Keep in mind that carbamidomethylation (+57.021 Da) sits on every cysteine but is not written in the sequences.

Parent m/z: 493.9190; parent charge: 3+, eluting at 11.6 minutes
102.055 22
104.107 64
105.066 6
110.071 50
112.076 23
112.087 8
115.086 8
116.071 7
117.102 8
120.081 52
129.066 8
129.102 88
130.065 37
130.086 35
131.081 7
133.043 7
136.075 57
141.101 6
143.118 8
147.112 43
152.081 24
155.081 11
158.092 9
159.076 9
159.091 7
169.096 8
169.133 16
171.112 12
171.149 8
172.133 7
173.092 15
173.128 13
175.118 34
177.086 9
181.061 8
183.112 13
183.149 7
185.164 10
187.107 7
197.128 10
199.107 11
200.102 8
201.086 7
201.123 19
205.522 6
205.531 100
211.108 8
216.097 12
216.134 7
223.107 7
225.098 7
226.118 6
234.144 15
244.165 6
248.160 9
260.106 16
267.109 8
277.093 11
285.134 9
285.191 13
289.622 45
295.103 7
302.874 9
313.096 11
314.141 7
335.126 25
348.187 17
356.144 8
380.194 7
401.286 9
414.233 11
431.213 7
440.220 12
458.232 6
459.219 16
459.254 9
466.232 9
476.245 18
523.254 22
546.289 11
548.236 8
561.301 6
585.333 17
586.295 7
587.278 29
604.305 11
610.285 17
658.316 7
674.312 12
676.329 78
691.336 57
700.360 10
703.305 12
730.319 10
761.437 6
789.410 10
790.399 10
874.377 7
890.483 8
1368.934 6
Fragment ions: 129.102 (a1), 676.329 (b5), 691.336 (y6), 120.081 (immonium F), 147.112 (y1), 130.086 (y1-NH3), 587.278 (y5-NH3), 102.055 (immonium E), 476.245 (y4), 348.187 (y3), 459.219 (y4-NH3), 234.144 (y2), 285.191 (b2), 674.312 (y6-NH3), 414.233 (b3), 199.107 (b3-NH3^2), 604.305 (y5), 789.410 (b6), 586.295 (y5-H2O), 658.316 (b5-H2O), 216.134 (y2-H2O), 561.301 (b4), 458.232 (y4-H2O)
Best match: K[+27.9949]KEFDISQQNSK
Est. probability: 0.50
Close rivals: KK[+27.9949]EFDISQQNSK (0.35)
Same sequence; the site is what is uncertain.
Protein: Myosin-6 (Myh6, Q02566) | Protein positions: 1084-1095 | Organism: Mus musculus | Neutral mass: 1478.735 Da

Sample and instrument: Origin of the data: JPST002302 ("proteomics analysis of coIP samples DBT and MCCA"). Derived from Mus musculus. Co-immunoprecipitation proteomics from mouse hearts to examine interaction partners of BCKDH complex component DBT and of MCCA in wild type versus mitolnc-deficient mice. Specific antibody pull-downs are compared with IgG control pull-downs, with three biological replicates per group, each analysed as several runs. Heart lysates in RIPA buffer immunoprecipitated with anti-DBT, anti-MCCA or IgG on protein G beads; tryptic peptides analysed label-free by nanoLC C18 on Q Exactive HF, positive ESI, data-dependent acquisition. Conditions of this sample: treatment: anti-MCCA antibody pull-down. Peptides were generated by digestion with trypsin. The fragmentation method was HCD.